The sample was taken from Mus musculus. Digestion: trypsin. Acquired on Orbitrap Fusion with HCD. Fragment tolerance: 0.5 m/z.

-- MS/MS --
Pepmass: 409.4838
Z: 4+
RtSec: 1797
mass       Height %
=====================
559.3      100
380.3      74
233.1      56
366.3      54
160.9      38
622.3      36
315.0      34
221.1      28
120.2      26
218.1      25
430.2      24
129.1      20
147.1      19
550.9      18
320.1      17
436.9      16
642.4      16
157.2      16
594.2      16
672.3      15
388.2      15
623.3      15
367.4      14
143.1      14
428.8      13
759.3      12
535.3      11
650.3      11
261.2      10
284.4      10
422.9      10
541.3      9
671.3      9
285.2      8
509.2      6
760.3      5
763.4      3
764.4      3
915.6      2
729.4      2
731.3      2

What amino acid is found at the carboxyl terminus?
Lysine [K].

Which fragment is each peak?
ion	m/z
y1 +K	147.1
y2 +A	218.1
y4 +GL	388.2
y5 +F	535.3
y6 +D	650.3
y7 +I	763.4
b2++ +RQ	143.1
b4 +HS	509.2
b5 +I	622.3
b6 +H	759.3
b6++	380.3
b7++ +I	436.9
b9++ +ID	550.9
a5	594.2
a1 or y1-H2O	129.1
immonium F	120.2
b5 13C	623.3
b6 13C	760.3

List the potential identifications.
  RQHSIHIIDFGLAK: confident, 99%

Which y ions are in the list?
y1, y2, y4, y5, y6 and y7.

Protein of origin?
Casein kinase I isoform gamma-2 (Csnk1g2, Q8BVP5), residues 180 to 193.

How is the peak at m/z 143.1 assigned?
m/z: 143.1 | Ion: b2++ | Description: the first 2 residues (RQ), charge 2+